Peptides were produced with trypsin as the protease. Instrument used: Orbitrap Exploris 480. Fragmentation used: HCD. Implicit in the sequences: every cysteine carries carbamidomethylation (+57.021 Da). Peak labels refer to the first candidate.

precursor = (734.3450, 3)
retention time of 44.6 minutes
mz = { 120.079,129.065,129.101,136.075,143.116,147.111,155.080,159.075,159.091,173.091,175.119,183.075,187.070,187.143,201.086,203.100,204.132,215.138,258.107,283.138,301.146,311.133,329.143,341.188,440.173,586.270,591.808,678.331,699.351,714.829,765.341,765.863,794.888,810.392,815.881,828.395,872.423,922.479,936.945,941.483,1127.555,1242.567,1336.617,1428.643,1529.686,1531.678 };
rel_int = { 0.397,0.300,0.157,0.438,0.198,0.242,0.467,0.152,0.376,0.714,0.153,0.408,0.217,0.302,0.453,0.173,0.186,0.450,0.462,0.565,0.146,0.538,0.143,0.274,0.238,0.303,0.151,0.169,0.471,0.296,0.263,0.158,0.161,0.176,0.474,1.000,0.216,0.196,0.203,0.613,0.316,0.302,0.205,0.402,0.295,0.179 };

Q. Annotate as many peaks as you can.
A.
147.111: y1
204.132: y2
341.188: y3
586.270: y5
699.351: y6
828.395: y7
941.483: y8
1127.555: y9
1242.567: y10
1428.643: y12
714.829: y12^2
1529.686: y13
765.341: y13^2
815.881: y14^2
872.423: y15^2
936.945: y16^2
201.086: b2
258.107: b3
329.143: b4
129.101: y1-H2O
810.392: y7-H2O
183.075: b2-H2O
311.133: b4-H2O
440.173: b5-H2O
173.091: a2
301.146: a4
129.065: internal-AG
159.075: internal-TG
187.070: internal-GE
187.143: internal-IT-CO
203.100: internal-TT
215.138: internal-IT
159.091: imm. W

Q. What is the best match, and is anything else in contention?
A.
#1 EAGAEITTGEDWIELNMHGK (confidence 99%)

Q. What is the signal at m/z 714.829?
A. m/z 714.829 corresponds to y12^2, i.e. the last 12 residues (GEDWIELNMHGK), charge 2+.

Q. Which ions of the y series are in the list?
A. y1, y2, y3, y5, y6, y7, y8, y9, y10, y12, y13, y14, y15 and y16.